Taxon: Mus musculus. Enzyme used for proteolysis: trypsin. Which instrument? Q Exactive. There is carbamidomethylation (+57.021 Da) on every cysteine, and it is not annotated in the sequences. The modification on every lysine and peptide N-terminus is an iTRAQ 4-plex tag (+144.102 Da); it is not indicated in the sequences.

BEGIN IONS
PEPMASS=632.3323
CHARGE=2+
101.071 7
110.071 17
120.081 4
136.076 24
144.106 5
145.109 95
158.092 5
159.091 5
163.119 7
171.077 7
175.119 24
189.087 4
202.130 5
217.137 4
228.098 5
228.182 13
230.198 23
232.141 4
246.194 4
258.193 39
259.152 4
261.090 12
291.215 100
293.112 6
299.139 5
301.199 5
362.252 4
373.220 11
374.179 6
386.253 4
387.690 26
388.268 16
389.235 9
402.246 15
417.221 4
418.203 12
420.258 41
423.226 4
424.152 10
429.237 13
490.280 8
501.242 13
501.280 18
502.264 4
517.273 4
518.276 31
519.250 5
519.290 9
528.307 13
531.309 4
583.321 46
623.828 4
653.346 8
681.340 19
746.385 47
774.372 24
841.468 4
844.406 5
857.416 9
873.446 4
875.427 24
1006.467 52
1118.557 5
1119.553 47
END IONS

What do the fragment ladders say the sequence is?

In neutral form, the 2+ precursor at m/z 632.3323 has a mass of 1262.650 Da.

Series: y; read from: C-terminus; start: water plus a proton (19.018):
y1 291.215: +272.197 = K(+144.10)
y2 420.258: +129.043 = E
y3 583.321: +163.063 = Y
y4 746.385: +163.064 = Y
y5 875.427: +129.042 = E
y6 1006.467: +131.040 = M
Step from the final y ion to the whole peptide (MH+): 257.19 = L/I with the terminal +144.10

The b series is read from the N-terminus and starts from a proton (1.007):
b1 258.193: +257.186 = L/I with the terminal +144.10
b2 389.235: +131.042 = M
b3 518.276: +129.041 = E
b4 681.340: +163.064 = Y
b5 844.406: +163.066 = Y
From the final b ion to the full peptide (MH+, water subtracted): 401.24 = a mass that would fit E + K(+144.10)

Calculated mass 1262.646 Da; matched peptide IMEYYEK. Note that the steps do not separate L from I.

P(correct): 99%
Identified fragments: [(291.22, "y1"), (420.26, "y2"), (583.32, "y3"), (746.39, "y4"), (875.43, "y5"), (1006.47, "y6"), (258.19, "b1"), (389.24, "b2"), (518.28, "b3"), (681.34, "b4"), (844.41, "b5"), (402.25, "y2-H2O"), (857.42, "y5-H2O"), (230.20, "a1"), (490.28, "a3"), (653.35, "a4"), (261.09, "internal ME"), (293.11, "internal EY"), (424.15, "internal MEY"), (136.08, "immonium Y"), (145.11, "whole tag")]